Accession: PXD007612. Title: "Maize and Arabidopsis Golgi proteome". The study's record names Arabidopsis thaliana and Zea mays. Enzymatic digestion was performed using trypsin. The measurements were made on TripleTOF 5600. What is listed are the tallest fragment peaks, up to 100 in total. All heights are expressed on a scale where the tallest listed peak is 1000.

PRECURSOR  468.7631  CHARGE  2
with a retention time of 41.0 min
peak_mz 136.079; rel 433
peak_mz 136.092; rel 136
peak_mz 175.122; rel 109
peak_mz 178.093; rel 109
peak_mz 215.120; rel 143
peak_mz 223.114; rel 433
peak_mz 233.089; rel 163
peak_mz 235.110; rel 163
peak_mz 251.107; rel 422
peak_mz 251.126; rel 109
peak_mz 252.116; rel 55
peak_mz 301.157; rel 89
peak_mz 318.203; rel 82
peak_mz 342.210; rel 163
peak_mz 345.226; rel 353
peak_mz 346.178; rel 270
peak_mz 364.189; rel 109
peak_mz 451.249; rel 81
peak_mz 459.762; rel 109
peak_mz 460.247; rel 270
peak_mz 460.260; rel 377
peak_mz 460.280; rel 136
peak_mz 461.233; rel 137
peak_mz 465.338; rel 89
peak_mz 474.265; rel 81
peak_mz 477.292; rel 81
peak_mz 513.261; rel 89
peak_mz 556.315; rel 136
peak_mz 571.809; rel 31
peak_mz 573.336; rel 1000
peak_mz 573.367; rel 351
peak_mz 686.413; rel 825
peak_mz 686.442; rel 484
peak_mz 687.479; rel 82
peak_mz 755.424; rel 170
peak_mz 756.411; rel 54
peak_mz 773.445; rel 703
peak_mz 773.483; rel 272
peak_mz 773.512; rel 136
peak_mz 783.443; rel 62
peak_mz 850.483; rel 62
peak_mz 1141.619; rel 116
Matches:
- YSLLDLGR | very high, 99%
PTMs: none
Formula: C42H69N11O13
Intensity explained: 61%
Neutral mass: 935.512 Da
Labelled peaks: 573.336 y5+, 686.413 y6+, 773.445 y7+, 136.079 a1+, 223.114 a2+, 251.107 b2+, 345.226 y3+, 346.178 b3-H2O+, 460.247 y4+, 755.424 y7-H2O+, 233.089 b2-H2O+, 215.120 y2-NH3+, 556.315 y5-NH3+, 175.122 y1+, 364.189 b3+, 459.762 parent-H2O++, 756.411 y7-NH3+